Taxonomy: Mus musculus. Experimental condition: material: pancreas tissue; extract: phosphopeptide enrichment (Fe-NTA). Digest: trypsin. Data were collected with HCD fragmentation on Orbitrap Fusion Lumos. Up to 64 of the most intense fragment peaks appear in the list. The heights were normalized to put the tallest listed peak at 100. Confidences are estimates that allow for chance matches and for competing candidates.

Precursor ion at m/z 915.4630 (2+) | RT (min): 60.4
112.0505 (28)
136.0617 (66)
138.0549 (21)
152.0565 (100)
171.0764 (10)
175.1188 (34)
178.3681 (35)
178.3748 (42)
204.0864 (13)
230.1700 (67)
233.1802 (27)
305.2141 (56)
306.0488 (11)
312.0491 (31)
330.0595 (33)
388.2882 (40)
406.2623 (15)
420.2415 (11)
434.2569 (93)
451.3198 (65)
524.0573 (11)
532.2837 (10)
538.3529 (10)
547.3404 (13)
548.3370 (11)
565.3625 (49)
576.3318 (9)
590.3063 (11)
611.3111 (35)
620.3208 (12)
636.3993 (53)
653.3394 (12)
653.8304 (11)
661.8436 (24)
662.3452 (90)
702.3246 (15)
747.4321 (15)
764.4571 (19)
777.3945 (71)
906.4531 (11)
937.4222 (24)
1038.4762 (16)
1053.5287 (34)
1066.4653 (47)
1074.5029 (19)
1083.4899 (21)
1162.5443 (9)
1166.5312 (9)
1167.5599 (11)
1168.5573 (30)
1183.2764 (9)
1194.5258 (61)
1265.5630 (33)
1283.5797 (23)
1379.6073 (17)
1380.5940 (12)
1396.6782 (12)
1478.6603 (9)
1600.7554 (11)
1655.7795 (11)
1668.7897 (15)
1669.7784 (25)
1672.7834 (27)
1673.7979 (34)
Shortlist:
  (+304.21)-ELDDC(+57.02)EQANK(+304.21), probability 0.99
Modifications: a TMTpro tag on the N-terminus, carbamidomethylation on C5 and a TMTpro tag on K10; Molecular formula: C63[13C]14H126N16[15N]4O28S; Calculated mass: 1828.9122 Da; Backbone bonds with an ion: 9 of 9; From protein: ERO1-like protein beta (Ero1b, Q8R2E9); Organism: Mus musculus
Fragment annotation:
451.32	y1+ +K(+304.21)
565.36	y2+ +N
636.40	y3+ +A
764.46	y4+ +Q
1053.53	y6+ +C(+57.02)E
1168.56	y7+ +D
1283.58	y8+ +D
1396.68	y9+ +L
434.26	b1+ +(+304.21)-E
547.34	b2+ +L
777.39	b4+ +DD
937.42	b5+ +C(+57.02)
1066.47	b6+ +E
1194.53	b7+ +Q
1265.56	b8+ +A
1379.61	b9+ +N
548.34	y2-NH3+
747.43	y4-NH3+
406.26	a1+
1038.48	a6+
1166.53	a7+
906.45	p-H2O++
305.21	whole tag